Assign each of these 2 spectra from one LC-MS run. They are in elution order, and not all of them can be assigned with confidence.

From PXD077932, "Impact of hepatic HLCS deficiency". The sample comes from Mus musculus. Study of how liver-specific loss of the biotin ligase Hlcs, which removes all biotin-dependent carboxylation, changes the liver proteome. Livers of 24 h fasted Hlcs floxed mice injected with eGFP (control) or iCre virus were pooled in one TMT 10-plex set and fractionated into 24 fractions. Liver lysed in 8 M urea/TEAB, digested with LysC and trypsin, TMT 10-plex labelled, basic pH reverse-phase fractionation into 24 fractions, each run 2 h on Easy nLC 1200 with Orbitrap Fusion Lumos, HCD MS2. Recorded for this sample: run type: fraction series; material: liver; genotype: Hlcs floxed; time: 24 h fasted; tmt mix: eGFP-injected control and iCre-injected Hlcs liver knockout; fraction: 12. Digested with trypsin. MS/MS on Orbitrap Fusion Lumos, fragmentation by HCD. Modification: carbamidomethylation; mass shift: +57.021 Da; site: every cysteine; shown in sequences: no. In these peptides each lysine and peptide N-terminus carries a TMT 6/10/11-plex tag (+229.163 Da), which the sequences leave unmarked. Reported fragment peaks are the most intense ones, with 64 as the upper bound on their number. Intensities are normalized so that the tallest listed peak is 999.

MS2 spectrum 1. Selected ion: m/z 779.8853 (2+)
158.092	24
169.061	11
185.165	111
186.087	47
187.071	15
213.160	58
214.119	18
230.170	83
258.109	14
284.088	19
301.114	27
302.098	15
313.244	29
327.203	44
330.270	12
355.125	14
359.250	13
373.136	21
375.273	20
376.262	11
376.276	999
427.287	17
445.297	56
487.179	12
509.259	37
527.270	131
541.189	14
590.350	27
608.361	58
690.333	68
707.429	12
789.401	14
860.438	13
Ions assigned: no ion series assigned
Assignment: unassigned

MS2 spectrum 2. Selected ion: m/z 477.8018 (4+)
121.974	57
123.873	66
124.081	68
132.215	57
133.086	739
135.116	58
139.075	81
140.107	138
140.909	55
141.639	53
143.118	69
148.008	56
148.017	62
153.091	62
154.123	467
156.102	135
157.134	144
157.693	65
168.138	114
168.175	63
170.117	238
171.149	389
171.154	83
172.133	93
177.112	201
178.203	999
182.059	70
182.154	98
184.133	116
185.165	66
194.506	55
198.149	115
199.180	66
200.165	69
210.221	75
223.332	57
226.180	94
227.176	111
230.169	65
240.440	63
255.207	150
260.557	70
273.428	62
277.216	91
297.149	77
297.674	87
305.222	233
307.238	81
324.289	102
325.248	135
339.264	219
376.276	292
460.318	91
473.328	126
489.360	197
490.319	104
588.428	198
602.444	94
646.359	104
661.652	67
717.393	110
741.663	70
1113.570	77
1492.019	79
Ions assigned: no ion series assigned
Assignment: unknown